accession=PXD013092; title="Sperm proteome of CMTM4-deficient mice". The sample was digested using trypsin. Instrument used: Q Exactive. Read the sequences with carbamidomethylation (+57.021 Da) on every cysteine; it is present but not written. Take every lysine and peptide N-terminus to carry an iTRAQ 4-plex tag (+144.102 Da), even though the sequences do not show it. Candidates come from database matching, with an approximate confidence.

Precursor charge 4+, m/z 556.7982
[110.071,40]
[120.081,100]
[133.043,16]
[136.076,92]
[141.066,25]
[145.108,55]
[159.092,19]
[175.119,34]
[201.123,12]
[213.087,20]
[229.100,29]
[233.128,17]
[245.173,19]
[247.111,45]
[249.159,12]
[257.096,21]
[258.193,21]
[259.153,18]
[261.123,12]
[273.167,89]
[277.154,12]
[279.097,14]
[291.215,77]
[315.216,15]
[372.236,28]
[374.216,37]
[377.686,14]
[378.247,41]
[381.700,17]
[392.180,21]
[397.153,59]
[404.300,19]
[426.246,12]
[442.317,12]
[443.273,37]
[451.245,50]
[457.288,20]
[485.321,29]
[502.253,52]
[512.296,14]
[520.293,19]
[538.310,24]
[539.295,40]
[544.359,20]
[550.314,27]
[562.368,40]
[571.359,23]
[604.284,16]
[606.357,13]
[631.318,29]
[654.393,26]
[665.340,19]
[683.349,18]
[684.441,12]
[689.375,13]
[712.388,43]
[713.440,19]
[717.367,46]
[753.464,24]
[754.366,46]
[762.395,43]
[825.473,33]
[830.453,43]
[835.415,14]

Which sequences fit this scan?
{"HGYPLILYDVFPDVCK": "very high"}

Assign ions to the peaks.
immonium H (110.071); immonium F (120.081); immonium C(cam) (133.043); immonium Y (136.076); intact tag (145.108); y1 (291.215); y5(2+) (381.700); internal LYD (392.180); y2 (451.245); b3 (502.253); y3 (550.314); y4 (665.340); b5 (712.388); y5 (762.395); b6 (825.473)

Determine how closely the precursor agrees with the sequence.
Calculation gives m/z 556.7983, hence an error of -0.2 ppm.

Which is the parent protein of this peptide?
3-hydroxyisobutyrate dehydrogenase, mitochondrial (Hibadh, Q99L13), residues 60 to 75.

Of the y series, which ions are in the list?
y1, y2, y3, y4 and y5.

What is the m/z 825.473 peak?
mz=825.473; ion=b6; description=the first 6 residues (HGYPLI), charge 1+